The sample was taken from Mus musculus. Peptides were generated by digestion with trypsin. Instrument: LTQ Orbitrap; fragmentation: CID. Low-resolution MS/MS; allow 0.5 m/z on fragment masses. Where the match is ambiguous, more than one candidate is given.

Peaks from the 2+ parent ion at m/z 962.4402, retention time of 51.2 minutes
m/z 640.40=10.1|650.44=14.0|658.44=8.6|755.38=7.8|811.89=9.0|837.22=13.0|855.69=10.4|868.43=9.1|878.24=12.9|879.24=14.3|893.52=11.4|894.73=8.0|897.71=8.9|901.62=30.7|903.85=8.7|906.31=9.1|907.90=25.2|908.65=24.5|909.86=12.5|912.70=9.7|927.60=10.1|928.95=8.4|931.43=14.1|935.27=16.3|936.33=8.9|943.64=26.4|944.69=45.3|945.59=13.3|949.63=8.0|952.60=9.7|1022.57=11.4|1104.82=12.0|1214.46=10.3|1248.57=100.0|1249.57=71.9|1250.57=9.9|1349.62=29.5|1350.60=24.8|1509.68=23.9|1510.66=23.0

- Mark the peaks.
  y5 650.44 | b6-H2O 658.44 | y13++ 811.89 | y14++ 855.69 | y7 893.52 | y8 1022.57 | y10 1248.57 | y10 M+1 1249.57 | y11 1349.62 | y11 M+1 1350.60 | y12 1509.68 | y12 M+1 1510.66

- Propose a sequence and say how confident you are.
  #1 LTSIC[Carbamidomethyl]TPEEQDFVNDR: 0.99

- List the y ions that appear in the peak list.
  y5, y7, y8, y10, y11, y12, y13 and y14.